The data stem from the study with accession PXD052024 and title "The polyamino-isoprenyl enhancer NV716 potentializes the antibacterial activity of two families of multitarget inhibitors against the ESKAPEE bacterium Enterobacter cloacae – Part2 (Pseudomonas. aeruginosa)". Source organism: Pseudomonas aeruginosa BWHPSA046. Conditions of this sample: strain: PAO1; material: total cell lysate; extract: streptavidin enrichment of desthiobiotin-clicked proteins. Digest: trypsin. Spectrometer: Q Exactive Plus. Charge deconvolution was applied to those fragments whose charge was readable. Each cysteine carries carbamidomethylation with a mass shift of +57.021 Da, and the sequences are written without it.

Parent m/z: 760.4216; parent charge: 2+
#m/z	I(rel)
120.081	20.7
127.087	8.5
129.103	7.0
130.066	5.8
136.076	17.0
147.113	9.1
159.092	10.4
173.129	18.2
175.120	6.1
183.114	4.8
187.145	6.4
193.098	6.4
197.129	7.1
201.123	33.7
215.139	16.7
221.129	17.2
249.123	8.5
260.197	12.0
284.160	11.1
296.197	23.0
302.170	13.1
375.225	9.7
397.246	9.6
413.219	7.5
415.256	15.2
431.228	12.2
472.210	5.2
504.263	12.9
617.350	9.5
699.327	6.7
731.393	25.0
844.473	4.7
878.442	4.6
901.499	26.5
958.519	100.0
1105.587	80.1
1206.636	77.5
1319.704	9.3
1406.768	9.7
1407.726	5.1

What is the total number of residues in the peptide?
Residues: 14.

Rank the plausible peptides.
1. ISITFGGINLEDIK, probability 99%

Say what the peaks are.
{"y1": 147.113, "y2": 260.197, "y3": 375.225, "y4": 504.263, "y5": 617.350, "y6": 731.393, "y7": 844.473, "y8": 901.499, "y9": 958.519, "y10": 1105.587, "y11": 1206.636, "b2": 201.123, "b4": 415.256, "y1-H2O": 129.103, "b2-H2O": 183.114, "b3-H2O": 296.197, "b4-H2O": 397.246, "a2": 173.129, "IT-CO internal": 187.145, "IT-H2O internal": 197.129, "IT internal": 215.139, "TF-CO internal": 221.129, "TF internal": 249.123, "SIT-H2O internal": 284.160, "SIT internal": 302.170, "F immonium": 120.081}

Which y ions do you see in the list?
y1, y2, y3, y4, y5, y6, y7, y8, y9, y10 and y11.

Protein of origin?
NADP-dependent malic enzyme (GNQ48_04050, A0A071L4M6), residues 125 to 138 (other genes whose proteins hold it: 4).

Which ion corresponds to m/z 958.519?
Ion: y9. m/z: 958.519. Corresponds to the last 9 residues (GGINLEDIK), charge 1+.